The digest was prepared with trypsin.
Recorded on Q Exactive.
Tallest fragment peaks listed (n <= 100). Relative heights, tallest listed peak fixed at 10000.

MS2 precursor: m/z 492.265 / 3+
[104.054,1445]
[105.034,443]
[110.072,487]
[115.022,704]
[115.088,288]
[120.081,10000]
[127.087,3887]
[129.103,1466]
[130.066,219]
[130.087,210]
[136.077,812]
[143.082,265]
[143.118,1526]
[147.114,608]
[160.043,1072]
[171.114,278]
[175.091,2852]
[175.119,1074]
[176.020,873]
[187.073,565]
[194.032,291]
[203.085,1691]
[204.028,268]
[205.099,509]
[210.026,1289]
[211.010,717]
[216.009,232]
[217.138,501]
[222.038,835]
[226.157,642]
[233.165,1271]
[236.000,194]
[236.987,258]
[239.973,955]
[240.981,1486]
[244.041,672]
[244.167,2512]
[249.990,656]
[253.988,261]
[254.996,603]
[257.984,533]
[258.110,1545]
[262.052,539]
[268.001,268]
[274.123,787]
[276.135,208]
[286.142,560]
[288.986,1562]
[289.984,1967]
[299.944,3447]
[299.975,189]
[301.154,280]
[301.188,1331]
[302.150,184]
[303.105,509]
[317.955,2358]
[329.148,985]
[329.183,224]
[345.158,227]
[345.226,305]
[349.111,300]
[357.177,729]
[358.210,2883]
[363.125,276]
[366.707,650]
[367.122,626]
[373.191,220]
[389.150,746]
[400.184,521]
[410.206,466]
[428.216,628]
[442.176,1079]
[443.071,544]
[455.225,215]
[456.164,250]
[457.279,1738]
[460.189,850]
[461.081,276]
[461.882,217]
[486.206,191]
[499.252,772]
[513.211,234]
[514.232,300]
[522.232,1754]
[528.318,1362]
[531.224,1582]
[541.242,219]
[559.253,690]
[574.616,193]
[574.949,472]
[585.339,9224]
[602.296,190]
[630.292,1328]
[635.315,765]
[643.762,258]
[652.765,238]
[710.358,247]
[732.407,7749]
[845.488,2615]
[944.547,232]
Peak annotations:
y1 +K: 147.114
y2 +P: 244.167
y3 +G: 301.188
y4 +G: 358.210
y5 +V: 457.279
y6 +A: 528.318
y7 +G: 585.339
y8 +F: 732.407
y8 2+: 366.707
y9 +L: 845.488
b2 +AM: 203.085
b3 +A: 274.123
b4 +A: 345.158
b5 +D: 460.189
b6 +A: 531.224
b7 +V: 630.292
y1-H2O: 129.103
y1-NH3: 130.087
y2-H2O: 226.157
b5-H2O: 442.176
b6-H2O: 513.211
a2: 175.091
a7: 602.296
AA-CO internal: 115.088
AA internal: 143.082
AV-CO internal: 143.118
AV internal: 171.114
AD internal: 187.073
FG internal: 205.099
AAD internal: 258.110
FGA internal: 276.135
DAV internal: 286.142
AADA internal: 329.148
ADAV internal: 357.177
MAAD internal: 389.150
immonium M: 104.054
immonium F: 120.081
Possible sequences:
- AMAADAVLFGAVGGPK 99%
Modifications: none | Monoisotopic mass: 1473.7650 Da | Intensity explained: 59% | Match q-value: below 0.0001